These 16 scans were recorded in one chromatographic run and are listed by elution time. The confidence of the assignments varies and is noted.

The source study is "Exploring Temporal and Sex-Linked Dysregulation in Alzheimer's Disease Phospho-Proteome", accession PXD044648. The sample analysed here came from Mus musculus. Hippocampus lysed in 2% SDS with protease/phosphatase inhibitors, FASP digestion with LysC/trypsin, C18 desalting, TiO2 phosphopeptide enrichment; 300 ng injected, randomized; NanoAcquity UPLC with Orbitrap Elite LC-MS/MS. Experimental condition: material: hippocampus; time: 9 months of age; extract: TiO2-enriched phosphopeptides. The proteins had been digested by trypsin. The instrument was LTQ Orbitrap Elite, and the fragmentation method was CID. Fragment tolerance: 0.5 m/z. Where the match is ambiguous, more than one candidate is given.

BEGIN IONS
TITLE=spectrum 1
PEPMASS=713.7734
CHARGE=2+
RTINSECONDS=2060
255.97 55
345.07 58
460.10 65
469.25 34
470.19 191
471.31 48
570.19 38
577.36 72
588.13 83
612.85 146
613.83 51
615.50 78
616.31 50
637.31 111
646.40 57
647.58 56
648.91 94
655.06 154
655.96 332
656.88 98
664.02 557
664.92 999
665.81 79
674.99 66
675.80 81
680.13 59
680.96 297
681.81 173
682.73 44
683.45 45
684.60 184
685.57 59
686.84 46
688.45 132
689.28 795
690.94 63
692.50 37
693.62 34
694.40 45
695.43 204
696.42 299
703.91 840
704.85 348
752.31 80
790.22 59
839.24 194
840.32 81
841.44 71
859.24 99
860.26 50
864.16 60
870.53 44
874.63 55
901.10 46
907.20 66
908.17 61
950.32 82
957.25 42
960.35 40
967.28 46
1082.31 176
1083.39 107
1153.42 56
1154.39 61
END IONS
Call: DSAADQSDS(ph)PPEK
Estimated confidence: 99%
Intensity explained: 36%; Bond coverage: 9 of 12; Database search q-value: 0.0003; From protein: Opioid growth factor receptor-like protein 1 (Ogfrl1, Q8VE52); Organism: Mus musculus; Neutral mass: 1425.532 Da; Residues whose order the peaks leave open: P10-K13
Identified fragments: {"y4": 470.19, "y5": 637.31, "y6": 752.31, "y7": 839.24, "y8": 967.28, "y9": 1082.31, "y10": 1153.42, "y11^2": 612.85, "y12^2": 655.96, "b4": 345.07, "b5": 460.10, "b6": 588.13, "b8": 790.22, "b9": 957.25, "y8-NH3": 950.32, "b3-H2O": 255.97, "b6-H2O": 570.19, "b9-H3PO4": 859.24, "precursor-H3PO4^2": 664.92, "y4 13C": 471.31, "y7 13C": 840.32, "b9-H3PO4 13C": 860.26, "y9 13C": 1083.39}

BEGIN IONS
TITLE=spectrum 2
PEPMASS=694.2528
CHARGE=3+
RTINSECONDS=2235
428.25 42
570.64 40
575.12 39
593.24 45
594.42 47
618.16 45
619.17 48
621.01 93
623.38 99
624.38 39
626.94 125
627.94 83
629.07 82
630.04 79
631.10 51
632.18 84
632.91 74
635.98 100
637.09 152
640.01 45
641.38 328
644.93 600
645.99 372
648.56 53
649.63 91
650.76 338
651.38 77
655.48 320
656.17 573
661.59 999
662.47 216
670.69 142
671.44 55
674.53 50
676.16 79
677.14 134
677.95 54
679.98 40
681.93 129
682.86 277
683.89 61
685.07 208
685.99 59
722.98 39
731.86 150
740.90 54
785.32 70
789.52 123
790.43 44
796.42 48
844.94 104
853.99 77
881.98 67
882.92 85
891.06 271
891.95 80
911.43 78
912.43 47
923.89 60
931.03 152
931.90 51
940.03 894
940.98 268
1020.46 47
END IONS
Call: AMGDEDS(ph)GDSDTS(ph)PKPSPK
Estimated confidence: 35%
Runners-up: AMGDEDS(ph)GDSDTSPKPS(ph)PK - 20%; AMGDEDSGDSDTS(ph)PKPS(ph)PK - 10%; AMGDEDSGDS(ph)DTS(ph)PKPSPK - 5%
The fragments leave the site open.
Neutral mass: 2079.737 Da
Identified fragments (best match): {"y4": 428.25, "y13^2": 731.86, "y14^2": 789.52, "y15^2": 853.99, "y16^2": 911.43, "y17^2": 940.03, "y17^3": 626.94, "y18^3": 670.69, "b6": 619.17, "y13-H3PO4^2": 682.86, "y15-H2O^2": 844.94, "y17-H3PO4^2": 891.06, "y17-H2O^2": 931.03, "precursor-H3PO4^3": 661.59}

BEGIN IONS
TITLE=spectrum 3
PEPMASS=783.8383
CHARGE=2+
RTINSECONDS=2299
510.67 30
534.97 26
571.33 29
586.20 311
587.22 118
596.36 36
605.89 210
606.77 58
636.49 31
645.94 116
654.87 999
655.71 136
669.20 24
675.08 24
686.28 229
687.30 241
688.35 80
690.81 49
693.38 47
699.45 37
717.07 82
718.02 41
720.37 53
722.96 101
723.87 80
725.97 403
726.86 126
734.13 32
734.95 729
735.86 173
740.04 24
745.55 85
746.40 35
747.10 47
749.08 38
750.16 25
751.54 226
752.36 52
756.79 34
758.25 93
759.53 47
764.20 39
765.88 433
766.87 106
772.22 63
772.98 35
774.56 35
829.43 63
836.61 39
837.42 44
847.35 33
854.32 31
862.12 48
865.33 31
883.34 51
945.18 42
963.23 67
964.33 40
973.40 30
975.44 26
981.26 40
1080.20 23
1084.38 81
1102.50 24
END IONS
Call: EEPAS(ph)GSAATPAAAEK
Estimated confidence: 70%
Runners-up: EEPASGS(ph)AATPAAAEK - 20%
The fragments leave the site open.
From protein: Myristoylated alanine-rich C-kinase substrate (Marcks, P26645); Organism: Mus musculus; Neutral mass: 1565.662 Da
Identified fragments (best match): {"y6": 586.20, "y7": 687.30, "y8": 758.25, "y9": 829.43, "y11": 973.40, "y14^2": 654.87, "b10": 981.26, "y14-H2O^2": 645.94, "b10-H3PO4": 883.34, "b10-H2O": 963.23, "precursor-H3PO4^2": 734.95, "y6 13C": 587.22, "y7 13C": 688.35, "b10-H2O 13C": 964.33}

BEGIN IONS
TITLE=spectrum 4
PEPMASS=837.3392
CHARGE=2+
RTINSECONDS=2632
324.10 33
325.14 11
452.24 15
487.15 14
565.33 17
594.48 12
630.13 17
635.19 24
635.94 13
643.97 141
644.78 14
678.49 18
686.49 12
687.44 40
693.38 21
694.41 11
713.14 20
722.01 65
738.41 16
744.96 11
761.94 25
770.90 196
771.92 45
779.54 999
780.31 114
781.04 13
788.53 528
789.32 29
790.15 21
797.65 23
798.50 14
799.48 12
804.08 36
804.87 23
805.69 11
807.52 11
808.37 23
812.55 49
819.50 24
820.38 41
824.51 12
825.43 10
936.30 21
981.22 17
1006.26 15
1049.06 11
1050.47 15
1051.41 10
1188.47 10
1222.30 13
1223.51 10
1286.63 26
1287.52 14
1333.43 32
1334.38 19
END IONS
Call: WHQLQNENHVSS(ph)D
Estimated confidence: 65%
Runners-up: WHQLQNENHVS(ph)SD - 30%
The fragments leave the site open.
From protein: Rabphilin-3A (Rph3a, P47708); Organism: Mus musculus; Neutral mass: 1672.664 Da
Identified fragments (best match): {"b2": 324.10, "b5": 693.38, "b7": 936.30, "b10": 1286.63, "b10^2": 643.97, "b11^2": 687.44, "b12^2": 770.90, "y11-NH3": 1333.43, "b12-H3PO4^2": 722.01, "precursor-H3PO4^2": 788.53, "b5 13C": 694.41, "b10 13C": 1287.52, "y11-NH3 13C": 1334.38}

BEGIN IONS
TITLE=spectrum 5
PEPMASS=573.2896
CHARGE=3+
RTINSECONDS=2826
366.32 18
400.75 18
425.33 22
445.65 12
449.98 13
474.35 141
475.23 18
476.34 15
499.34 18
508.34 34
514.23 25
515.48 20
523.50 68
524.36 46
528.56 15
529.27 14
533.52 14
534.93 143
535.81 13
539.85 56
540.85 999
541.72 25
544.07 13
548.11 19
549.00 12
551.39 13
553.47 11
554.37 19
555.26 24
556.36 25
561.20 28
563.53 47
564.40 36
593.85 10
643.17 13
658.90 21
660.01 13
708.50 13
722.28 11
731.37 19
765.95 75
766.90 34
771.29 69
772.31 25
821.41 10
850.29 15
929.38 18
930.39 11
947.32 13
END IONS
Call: RLEDEQPPTLS(ph)PKK
Estimated confidence: 95%
Runners-up: RLEDEQPPT(ph)LSPKK - 5%
The fragments leave the site open.
Intensity explained: 54%; Bond coverage: 2 of 13; From protein: Calcium-activated potassium channel subunit alpha-1 (Kcnma1, Q08460); Organism: Mus musculus; Neutral mass: 1716.847 Da; Residues whose order the peaks leave open: R1-D4, E5-Q6, P7-K14
Identified fragments (best match): {"b4": 514.23, "b6": 771.29, "y8-H3PO4^2": 425.33, "y8^2 or b8-H2O^2": 474.35, "precursor-H3PO4^3": 540.85, "b6 13C": 772.31}

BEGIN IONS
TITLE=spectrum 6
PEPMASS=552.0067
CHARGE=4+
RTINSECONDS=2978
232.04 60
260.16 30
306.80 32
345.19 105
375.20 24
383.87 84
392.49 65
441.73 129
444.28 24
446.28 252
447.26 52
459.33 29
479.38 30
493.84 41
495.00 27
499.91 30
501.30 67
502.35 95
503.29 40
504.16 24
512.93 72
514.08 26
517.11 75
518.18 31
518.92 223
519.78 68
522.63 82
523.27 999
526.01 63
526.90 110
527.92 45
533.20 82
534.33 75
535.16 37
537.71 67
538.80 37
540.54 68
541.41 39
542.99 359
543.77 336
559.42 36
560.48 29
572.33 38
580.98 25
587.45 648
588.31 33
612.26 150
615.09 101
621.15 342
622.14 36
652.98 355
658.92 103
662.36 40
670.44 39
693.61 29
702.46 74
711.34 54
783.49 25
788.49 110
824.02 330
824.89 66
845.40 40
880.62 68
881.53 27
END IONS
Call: DASPGRGSHSQSSS(ph)PGALTLGR
Estimated confidence: 45%
Runners-up: DAS(ph)PGRGSHSQSSSPGALTLGR - 30%; DASPGRGSHSQSS(ph)SPGALTLGR - 10%; DASPGRGSHSQS(ph)SSPGALTLGR - 5%
The fragments leave the site open.
From protein: Synapsin-1 (Syn1, O88935); Organism: Mus musculus; Neutral mass: 2203.998 Da
Identified fragments (best match): {"y2": 232.04, "y3": 345.19, "y4": 446.28, "y5": 559.42, "y15^3": 522.63, "b16^2": 788.49, "b17^2": 824.02, "b18^3": 587.45, "b19^3": 621.15, "b20^3": 658.92, "y4 13C": 447.26}

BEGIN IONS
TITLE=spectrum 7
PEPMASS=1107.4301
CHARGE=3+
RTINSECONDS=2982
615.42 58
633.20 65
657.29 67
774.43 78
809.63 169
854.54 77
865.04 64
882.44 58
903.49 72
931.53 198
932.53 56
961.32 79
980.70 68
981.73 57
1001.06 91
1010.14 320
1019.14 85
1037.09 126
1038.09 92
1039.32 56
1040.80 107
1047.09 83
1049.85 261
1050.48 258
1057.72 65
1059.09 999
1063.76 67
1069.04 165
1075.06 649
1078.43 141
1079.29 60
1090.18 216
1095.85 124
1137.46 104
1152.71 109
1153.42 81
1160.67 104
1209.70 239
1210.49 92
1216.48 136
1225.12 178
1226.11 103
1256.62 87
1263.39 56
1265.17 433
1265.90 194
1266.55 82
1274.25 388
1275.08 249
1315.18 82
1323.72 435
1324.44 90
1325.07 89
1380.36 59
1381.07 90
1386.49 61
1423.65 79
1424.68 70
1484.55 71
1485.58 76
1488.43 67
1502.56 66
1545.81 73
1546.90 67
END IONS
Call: TEDESLVENNDNVDETEGS(ph)EEEDRENDK
Estimated confidence: 55%
Runners-up: TEDESLVENNDNVDET(ph)EGSEEEDRENDK - 35%
The fragments leave the site open.
From protein: Isoform 2 of Nuclear autoantigenic sperm protein (Nasp, Q99MD9-2); Organism: Mus musculus; Neutral mass: 3319.268 Da
Identified fragments (best match): {"y13^2": 809.63, "y15^2": 931.53, "y18^2": 1095.85, "y19^2": 1152.71, "y20^2": 1209.70, "y21^2": 1274.25, "y22^2": 1323.72, "y23^2": 1380.36, "y24^2": 1423.65, "y25^2": 1488.43, "y26^2": 1545.81, "b7": 774.43, "b8": 903.49, "y15-H3PO4^2": 882.44, "y20-H3PO4^2": 1160.67, "y21-H3PO4^2": 1225.12, "y21-H2O^2": 1265.17, "b6-H2O": 657.29, "precursor-H3PO4^3": 1075.06}

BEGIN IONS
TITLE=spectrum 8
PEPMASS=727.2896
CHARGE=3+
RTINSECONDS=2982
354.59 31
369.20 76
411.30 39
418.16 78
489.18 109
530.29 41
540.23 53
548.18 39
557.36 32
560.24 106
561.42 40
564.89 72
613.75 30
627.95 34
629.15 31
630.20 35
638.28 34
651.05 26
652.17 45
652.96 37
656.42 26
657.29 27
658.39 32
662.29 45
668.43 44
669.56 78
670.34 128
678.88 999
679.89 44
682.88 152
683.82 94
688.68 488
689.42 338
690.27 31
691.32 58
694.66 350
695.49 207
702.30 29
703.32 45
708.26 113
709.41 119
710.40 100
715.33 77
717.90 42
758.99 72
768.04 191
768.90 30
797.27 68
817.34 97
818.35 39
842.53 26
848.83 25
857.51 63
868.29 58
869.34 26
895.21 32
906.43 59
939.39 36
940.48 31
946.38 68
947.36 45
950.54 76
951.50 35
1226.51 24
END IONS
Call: (ac)-AS(ph)PTSPGPEGGAC(cam)T(ph)PQNPPR
Estimated confidence: 50%
Runners-up: (ac)-ASPTS(ph)PGPEGGAC(cam)T(ph)PQNPPR - 30%
The fragments leave the site open.
From protein: Isoform 2 of Ankyrin-2 (Ank2, Q8C8R3-2); Organism: Mus musculus; Neutral mass: 2178.847 Da
Identified fragments (best match): {"y3": 369.20, "y6": 708.26, "y18^2": 950.54, "b8": 817.34, "b9": 946.38, "y10-H3PO4^2": 540.23, "b5-H2O": 548.18, "b7-H2O": 702.30, "b17-H3PO4^2": 857.51, "precursor-H3PO4^3": 694.66, "b8 13C": 818.35, "b9 13C": 947.36}

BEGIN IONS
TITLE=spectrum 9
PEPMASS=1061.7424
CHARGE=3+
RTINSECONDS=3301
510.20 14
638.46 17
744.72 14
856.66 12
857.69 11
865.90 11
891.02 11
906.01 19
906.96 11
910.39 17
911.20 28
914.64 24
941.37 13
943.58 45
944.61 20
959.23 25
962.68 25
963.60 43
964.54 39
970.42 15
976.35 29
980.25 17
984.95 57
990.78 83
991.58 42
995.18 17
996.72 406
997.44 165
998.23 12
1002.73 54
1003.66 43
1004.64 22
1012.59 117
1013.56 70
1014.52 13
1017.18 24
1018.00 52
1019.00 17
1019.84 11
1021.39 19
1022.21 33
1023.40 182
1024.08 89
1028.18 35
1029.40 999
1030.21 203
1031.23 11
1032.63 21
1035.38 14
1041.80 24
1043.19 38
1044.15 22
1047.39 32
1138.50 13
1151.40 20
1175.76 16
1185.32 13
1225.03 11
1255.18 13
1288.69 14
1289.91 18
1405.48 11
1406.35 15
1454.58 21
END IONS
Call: WAHDKFS(ph)GEEGEIEDDES(ph)GTENREEK
Estimated confidence: 60%
Runners-up: WAHDKFS(ph)GEEGEIEDDESGT(ph)ENREEK - 35%
The fragments leave the site open.
From protein: Thyroid hormone receptor-associated protein 3 (Thrap3, Q569Z6); Organism: Mus musculus; Neutral mass: 3182.205 Da
Identified fragments (best match): {"y17^2": 1023.40, "y24^3": 976.35, "b16^2": 963.60, "b17^2": 1028.18, "b16-H3PO4^2": 914.64, "precursor-H3PO4^3": 1029.40}

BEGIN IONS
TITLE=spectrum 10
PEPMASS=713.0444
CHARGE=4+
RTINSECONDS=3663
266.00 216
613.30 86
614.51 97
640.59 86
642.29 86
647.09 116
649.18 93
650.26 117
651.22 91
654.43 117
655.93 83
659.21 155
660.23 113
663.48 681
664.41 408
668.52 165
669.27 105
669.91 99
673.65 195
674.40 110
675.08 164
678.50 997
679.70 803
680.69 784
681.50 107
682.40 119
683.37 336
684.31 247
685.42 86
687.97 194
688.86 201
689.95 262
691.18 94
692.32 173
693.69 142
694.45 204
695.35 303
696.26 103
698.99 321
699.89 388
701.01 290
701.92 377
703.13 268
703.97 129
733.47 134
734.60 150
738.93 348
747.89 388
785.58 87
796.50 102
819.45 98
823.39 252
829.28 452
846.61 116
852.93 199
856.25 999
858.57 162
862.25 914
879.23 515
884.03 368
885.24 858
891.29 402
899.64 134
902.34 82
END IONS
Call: SRTLSQS(ph)SES(ph)GTLPSGPPGHTMEVSC(cam)
Estimated confidence: 15%
Runners-up: SRTLSQSS(ph)ES(ph)GTLPSGPPGHTMEVSC(cam) - 10%; SRTLS(ph)QSSES(ph)GTLPSGPPGHTMEVSC(cam) - 10%; SRTLSQS(ph)S(ph)ESGTLPSGPPGHTMEVSC(cam) - 5%
The fragments leave the site open.
Neutral mass: 2848.148 Da
Identified fragments (best match): {"y2": 266.00, "y13^2": 678.50, "y15^2": 785.58, "b13^2": 747.89, "b14^2": 796.50, "b24^3": 862.25, "b25^3": 891.29, "y8-H2O": 902.34, "b12-H3PO4^2": 642.29, "b13-H3PO4^2": 698.99, "b16-H3PO4^2": 819.45, "b23^3 or b8-H3PO4": 829.28, "precursor-H3PO4^4": 688.86}

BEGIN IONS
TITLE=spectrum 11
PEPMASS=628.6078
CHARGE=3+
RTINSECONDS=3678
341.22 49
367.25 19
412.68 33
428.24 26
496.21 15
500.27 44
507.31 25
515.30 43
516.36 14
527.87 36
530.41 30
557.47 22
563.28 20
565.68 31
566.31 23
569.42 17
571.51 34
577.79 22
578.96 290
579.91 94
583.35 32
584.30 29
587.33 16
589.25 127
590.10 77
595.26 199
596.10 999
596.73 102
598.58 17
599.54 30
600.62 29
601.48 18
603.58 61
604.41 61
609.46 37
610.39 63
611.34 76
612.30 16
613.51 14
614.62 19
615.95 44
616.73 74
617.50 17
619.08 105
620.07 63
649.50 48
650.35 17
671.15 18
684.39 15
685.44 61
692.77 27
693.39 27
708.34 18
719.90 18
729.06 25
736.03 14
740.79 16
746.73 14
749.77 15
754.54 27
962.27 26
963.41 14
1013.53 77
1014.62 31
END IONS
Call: SPSDLS(ph)PES(ph)PVLSSPPK
Estimated confidence: 60%
Runners-up: SPSDLSPES(ph)PVLS(ph)SPPK - 5%; SPSDLSPES(ph)PVLSS(ph)PPK - 5%; S(ph)PSDLSPES(ph)PVLSSPPK - 5%
The fragments leave the site open.
Neutral mass: 1882.802 Da
Identified fragments (best match): {"y3": 341.22, "y4": 428.24, "y5": 515.30, "y11^2": 609.46, "y12^2": 692.77, "b5": 500.27, "b10^2": 578.96, "y6-H2O": 610.39, "b9-H3PO4": 962.27, "precursor-H3PO4^3": 596.10, "y5 13C": 516.36, "b9-H3PO4 13C": 963.41}

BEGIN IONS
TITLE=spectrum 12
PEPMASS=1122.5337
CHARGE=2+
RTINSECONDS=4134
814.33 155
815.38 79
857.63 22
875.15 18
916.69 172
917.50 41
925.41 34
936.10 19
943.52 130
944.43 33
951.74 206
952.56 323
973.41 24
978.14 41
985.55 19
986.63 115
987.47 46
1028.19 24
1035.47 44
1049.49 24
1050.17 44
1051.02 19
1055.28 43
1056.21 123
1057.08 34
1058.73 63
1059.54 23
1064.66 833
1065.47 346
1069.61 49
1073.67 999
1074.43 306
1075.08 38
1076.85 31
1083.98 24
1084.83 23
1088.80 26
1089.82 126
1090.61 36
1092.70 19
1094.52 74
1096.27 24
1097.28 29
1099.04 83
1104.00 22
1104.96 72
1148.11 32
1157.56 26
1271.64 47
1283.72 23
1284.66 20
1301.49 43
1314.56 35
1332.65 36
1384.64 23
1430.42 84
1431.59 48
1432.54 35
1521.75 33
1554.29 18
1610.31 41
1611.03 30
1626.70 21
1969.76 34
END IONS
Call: SSS(ph)APNVHINTIEPVNIDEK
Estimated confidence: 90%
Runners-up: S(ph)SSAPNVHINTIEPVNIDEK - 5%
The fragments leave the site open.
Intensity explained: 45%; Bond coverage: 11 of 19; From protein: Isoform 1 of Serine/threonine-protein kinase B-raf (Braf, P28028-1); Organism: Mus musculus; Neutral mass: 2243.053 Da; Residues whose order the peaks leave open: P5-V7, P14-V15, N16-K20
Identified fragments (best match): {"y7": 814.33, "y8": 943.52, "y9": 1056.21, "y10": 1157.56, "y11": 1271.64, "y12": 1384.64, "y13": 1521.75, "y16^2": 916.69, "y17^2": 951.74, "y18^2": 1035.47, "b9": 973.41, "b12": 1301.49, "b13": 1430.42, "b15": 1626.70, "y8-H2O": 925.41, "y18-H3PO4^2": 986.63, "b9-H3PO4": 875.15, "b13-H3PO4": 1332.65, "b18-H3PO4^2": 936.10, "precursor-H3PO4^2": 1073.67, "y7 13C": 815.38, "y8 13C": 944.43, "y9 13C": 1057.08, "b13 13C": 1431.59}

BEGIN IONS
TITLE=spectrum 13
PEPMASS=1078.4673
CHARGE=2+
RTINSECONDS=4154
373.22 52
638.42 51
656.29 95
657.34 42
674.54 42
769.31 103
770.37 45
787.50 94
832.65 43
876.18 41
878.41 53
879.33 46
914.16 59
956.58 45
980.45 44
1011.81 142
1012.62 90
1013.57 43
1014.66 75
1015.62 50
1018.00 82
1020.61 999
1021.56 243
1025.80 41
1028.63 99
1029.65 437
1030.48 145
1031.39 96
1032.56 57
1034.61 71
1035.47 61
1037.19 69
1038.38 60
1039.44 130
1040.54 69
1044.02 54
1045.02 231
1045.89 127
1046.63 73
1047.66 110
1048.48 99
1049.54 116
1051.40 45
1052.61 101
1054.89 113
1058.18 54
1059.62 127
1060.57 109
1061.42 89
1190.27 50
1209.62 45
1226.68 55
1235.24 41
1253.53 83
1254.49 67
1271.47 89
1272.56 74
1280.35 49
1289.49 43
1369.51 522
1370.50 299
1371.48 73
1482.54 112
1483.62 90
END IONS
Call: ISEASWLPEEHYSSS(ph)PEK
Estimated confidence: 60%
Runners-up: ISEASWLPEEHYS(ph)SSPEK - 25%; ISEASWLPEEHYSS(ph)SPEK - 15%
The fragments leave the site open.
From protein: DmX-like protein 1 (Dmxl1, Q6PNC0); Organism: Mus musculus; Neutral mass: 2154.920 Da
Identified fragments (best match): {"y11": 1369.51, "y12": 1482.54, "y14^2": 878.41, "y15^2": 914.16, "b7": 787.50, "y11-H3PO4": 1271.47, "b6-H2O": 656.29, "b7-H2O": 769.31, "b17-H3PO4^2": 956.58, "precursor-H3PO4^2": 1029.65, "b6-H2O 13C": 657.34, "b7-H2O 13C": 770.37, "y11 13C": 1370.50, "y12 13C": 1483.62}

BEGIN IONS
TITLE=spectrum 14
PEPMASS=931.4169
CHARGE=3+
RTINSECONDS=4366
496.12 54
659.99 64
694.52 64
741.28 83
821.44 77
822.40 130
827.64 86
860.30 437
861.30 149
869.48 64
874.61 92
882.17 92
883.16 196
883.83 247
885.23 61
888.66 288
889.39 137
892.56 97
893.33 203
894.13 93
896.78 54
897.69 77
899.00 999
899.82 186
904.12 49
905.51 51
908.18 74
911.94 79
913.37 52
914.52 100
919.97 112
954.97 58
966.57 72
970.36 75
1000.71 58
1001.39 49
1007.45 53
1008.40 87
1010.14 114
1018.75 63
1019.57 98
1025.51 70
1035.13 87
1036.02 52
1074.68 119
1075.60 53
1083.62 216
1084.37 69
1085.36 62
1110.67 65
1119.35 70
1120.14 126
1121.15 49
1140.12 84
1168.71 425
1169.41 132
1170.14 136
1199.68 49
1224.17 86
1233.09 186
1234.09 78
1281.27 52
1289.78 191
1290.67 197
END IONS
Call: LTLEGLEEDEDDDDDKVS(ph)PTVLHK
Estimated confidence: 90%
Runners-up: LTLEGLEEDEDDDDDKVSPT(ph)VLHK - 5%
The fragments leave the site open.
Intensity explained: 41%; Bond coverage: 7 of 23; From protein: Glycerophosphocholine phosphodiesterase GPCPD1 (Gpcpd1, Q8C0L9); Organism: Mus musculus; Neutral mass: 2791.229 Da; Residues whose order the peaks leave open: L1-T2, G5-L6, E7-D13, D14-V17, P19-K24
Identified fragments (best match): {"y6": 694.52, "y11^2": 659.99, "y18^2": 1083.62, "y20^2": 1168.71, "y21^2": 1233.09, "y21^3": 822.40, "y22^2": 1289.78, "y22^3": 860.30, "b17^2": 966.57, "y16-H3PO4^2": 905.51, "y17-H2O^2": 1010.14, "y18-H2O^2": 1074.68, "y21-H2O^2": 1224.17, "y19^2 or b20-H2O^2": 1140.12, "precursor-H3PO4^3": 899.00}

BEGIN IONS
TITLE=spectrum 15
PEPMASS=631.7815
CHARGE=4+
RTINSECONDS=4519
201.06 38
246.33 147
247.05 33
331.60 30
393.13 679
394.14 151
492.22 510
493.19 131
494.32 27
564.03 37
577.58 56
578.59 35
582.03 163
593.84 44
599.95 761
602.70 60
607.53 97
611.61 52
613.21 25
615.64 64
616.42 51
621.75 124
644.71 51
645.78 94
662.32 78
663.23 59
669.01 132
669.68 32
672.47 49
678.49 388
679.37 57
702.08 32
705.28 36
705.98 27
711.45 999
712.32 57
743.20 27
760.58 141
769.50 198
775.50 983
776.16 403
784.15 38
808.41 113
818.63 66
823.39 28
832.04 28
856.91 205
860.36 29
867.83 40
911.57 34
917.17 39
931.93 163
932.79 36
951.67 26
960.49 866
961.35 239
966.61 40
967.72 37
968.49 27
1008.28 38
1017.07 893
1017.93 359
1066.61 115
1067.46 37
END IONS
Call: S(ph)LPELDRDKSDSET(ph)EGLVFAR
Estimated confidence: 45%
Runners-up: SLPELDRDKS(ph)DSET(ph)EGLVFAR - 25%; S(ph)LPELDRDKSDS(ph)ETEGLVFAR - 10%; SLPELDRDKS(ph)DS(ph)ETEGLVFAR - 5%
The fragments leave the site open.
From protein: Erythrocyte membrane protein band 4.1 like 1 (Epb41l1, E9PV14); Organism: Mus musculus; Neutral mass: 2523.097 Da
Identified fragments (best match): {"y2": 246.33, "y3": 393.13, "y4": 492.22, "y6": 662.32, "b11^2": 669.01, "b15^2": 931.93, "b15^3": 621.75, "b16^2": 960.49, "b17^2": 1017.07, "b17^3": 678.49, "b18^2": 1066.61, "b18^3": 711.45, "y14-H2O^2": 808.41, "b14-H3PO4^2": 818.63, "b16-H3PO4^2": 911.57, "b17-H3PO4^3": 645.78, "precursor-H3PO4^4": 607.53, "y3 13C": 394.14, "y4 13C": 493.19}

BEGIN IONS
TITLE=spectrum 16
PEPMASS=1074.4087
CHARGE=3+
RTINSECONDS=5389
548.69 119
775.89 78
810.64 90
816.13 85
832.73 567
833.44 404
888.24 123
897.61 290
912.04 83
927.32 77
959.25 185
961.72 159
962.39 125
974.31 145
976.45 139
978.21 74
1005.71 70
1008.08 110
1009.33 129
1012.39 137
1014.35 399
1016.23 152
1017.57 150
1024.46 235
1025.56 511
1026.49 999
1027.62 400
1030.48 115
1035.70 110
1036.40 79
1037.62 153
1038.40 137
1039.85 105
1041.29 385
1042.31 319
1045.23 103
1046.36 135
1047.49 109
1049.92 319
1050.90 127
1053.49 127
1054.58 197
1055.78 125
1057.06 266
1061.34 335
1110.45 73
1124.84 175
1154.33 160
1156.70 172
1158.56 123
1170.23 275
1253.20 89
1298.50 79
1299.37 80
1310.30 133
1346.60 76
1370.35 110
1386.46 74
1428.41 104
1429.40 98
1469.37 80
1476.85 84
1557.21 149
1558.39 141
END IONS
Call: TS(ph)ESS(ph)EEFLEEEPEQGVIDFEDESGDK
Estimated confidence: 25%
Runners-up: TSES(ph)S(ph)EEFLEEEPEQGVIDFEDESGDK - 25%; TS(ph)ES(ph)SEEFLEEEPEQGVIDFEDESGDK - 25%
The fragments leave the site open.
Neutral mass: 3220.204 Da
Identified fragments (best match): {"y9": 1041.29, "y10": 1154.33, "y15^2": 832.73, "y16^2": 897.61, "y17^2": 961.72, "y18^2": 1026.49, "y20^2": 1156.70, "y25^2": 1476.85, "b8": 1057.06, "b9": 1170.23, "b10": 1299.37, "b11": 1428.41, "y16-H2O^2": 888.24, "b8-H3PO4": 959.25, "b11 13C": 1429.40}